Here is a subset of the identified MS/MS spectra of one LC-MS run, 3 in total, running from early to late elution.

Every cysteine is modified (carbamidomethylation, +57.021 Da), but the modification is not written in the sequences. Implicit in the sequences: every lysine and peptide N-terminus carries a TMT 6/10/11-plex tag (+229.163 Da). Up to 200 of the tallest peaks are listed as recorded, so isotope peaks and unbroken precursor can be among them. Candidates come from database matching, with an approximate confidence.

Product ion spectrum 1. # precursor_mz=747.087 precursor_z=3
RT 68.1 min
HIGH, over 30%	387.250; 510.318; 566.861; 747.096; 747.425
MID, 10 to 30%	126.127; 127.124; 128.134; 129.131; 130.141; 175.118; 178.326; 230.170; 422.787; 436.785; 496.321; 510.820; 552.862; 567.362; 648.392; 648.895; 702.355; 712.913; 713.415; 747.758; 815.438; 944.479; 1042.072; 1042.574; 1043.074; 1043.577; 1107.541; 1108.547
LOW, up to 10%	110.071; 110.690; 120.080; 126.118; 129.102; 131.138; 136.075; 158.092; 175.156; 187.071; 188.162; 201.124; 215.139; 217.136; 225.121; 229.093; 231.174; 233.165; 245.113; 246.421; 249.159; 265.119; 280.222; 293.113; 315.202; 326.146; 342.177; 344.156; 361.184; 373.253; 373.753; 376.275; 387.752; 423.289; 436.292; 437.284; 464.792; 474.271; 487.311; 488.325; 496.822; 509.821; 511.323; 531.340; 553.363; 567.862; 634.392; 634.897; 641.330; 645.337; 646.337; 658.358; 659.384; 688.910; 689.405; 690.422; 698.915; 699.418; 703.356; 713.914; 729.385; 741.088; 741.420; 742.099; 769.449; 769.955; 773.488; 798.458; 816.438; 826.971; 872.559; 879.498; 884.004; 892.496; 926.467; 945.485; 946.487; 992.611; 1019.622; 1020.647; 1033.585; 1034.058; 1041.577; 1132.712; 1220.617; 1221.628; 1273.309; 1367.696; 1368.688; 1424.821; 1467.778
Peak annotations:
175.118 → y1+
361.184 → y3+
474.271 → y4+
645.337 → y6+
702.355 → y7+
815.438 → y8+
944.479 → y9+
1107.541 → y10+
1220.617 → y11+
1367.696 → y12+
773.488 → b3+
387.250 → b3++
872.559 → b4+
436.785 → b4++
1019.622 → b5+
510.318 → b5++
1132.712 → b6+
566.861 → b6++
648.392 → b7++
1424.821 → b8+
712.913 → b8++
769.449 → b9++
158.092 → y1-NH3+
344.156 → y3-NH3+
926.467 → y9-H2O+
741.088 → precursor-H2O+++
741.420 → precursor-NH3+++
187.071 → internal GE
229.093 → internal GGN
265.119 → internal YE-CO
293.113 → internal YE
342.177 → internal IGGN
120.080 → imm F
136.075 → imm Y
230.170 → whole tag
126.118 → reporter
126.127 → reporter
127.124 → reporter
128.134 → reporter
129.131 → reporter
130.141 → reporter
131.138 → reporter
231.174 → whole tag 13C
387.752 → b3++ 13C
437.284 → b4++ 13C
510.820 → b5++ 13C
511.323 → b5++ 13C2
567.362 → b6++ 13C
567.862 → b6++ 13C2
646.337 → y6+ 13C
648.895 → b7++ 13C
703.356 → y7+ 13C
713.415 → b8++ 13C
713.914 → b8++ 13C2
769.955 → b9++ 13C
816.438 → y8+ 13C
945.485 → y9+ 13C
946.487 → y9+ 13C2
1108.547 → y10+ 13C
1221.628 → y11+ 13C
1368.688 → y12+ 13C
Sequence: KGEVFLYEIGGNIGER
Confidence: very high

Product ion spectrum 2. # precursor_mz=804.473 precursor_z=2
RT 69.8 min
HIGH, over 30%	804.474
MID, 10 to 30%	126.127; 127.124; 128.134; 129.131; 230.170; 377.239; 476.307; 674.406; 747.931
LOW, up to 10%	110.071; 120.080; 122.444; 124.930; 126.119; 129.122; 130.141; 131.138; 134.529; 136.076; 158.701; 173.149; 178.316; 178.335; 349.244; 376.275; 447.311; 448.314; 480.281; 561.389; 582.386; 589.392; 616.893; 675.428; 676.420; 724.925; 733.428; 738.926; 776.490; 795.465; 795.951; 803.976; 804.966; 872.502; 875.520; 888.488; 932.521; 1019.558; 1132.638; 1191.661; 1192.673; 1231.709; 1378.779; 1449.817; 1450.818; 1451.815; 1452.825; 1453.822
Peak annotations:
733.428 → y4+
932.521 → y6+
1019.558 → y7+
1132.638 → y8+
1231.709 → y9+
377.239 → b1+
476.307 → b2+
589.392 → b3+
676.420 → b4+
875.520 → b6+
616.893 → b7++
674.406 → b8++
738.926 → b9++
349.244 → a1+
795.465 → precursor-H2O++
804.474 → precursor++
120.080 → imm F
230.170 → whole tag
126.119 → reporter
126.127 → reporter
127.124 → reporter
128.134 → reporter
129.131 → reporter
130.141 → reporter
131.138 → reporter
Sequence: FVLSQAKDEL
Confidence: very high

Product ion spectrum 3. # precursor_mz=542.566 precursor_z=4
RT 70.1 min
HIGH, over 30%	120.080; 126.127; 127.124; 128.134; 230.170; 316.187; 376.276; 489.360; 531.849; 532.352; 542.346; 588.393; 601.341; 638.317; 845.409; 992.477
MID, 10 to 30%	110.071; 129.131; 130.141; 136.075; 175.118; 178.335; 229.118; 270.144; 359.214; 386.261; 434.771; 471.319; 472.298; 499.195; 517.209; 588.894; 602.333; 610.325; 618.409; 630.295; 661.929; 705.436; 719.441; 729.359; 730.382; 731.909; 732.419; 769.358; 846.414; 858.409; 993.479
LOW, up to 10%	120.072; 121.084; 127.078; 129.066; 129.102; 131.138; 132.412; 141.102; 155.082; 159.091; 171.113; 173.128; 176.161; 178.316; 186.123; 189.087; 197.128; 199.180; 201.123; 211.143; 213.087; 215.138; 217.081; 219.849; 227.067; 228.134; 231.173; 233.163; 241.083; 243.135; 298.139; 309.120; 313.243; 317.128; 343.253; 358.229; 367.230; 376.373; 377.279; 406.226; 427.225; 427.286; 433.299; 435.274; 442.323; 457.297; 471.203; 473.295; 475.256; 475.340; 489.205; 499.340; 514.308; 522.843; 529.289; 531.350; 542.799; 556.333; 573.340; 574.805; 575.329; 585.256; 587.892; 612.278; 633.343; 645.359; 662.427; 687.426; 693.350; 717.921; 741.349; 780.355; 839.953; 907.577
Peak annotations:
376.276 → y1+
489.360 → y2+
618.409 → y3+
705.436 → y4+
531.849 → y5++
588.393 → y6++
661.929 → y7++
719.441 → y8++
359.214 → b1+
472.298 → b2+
601.341 → b3+
730.382 → b4+
845.409 → b5+
992.477 → b6+
731.909 → b8++
839.953 → b10++
687.426 → y4-H2O+
522.843 → y5-H2O++
573.340 → a3+
189.087 → internal SE-CO
215.138 → internal LE-CO
217.081 → internal SE
243.135 → internal LE
120.080 → imm F
230.170 → whole tag
126.127 → reporter
127.124 → reporter
128.134 → reporter
129.131 → reporter
130.141 → reporter
131.138 → reporter
121.084 → imm F 13C
231.173 → whole tag 13C
377.279 → y1+ 13C
532.352 → y5++ 13C
588.894 → y6++ 13C
662.427 → y7++ 13C
846.414 → b5+ 13C
993.479 → b6+ 13C
Sequence: ELEEDFIKSELK
Confidence: very high

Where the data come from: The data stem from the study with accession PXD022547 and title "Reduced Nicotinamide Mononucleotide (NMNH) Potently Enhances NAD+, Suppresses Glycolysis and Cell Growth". Taxonomy: Homo sapiens. The sample: material: cultured cells. The digest was prepared with trypsin. Mass spectrometer Orbitrap Fusion Lumos, fragmentation HCD.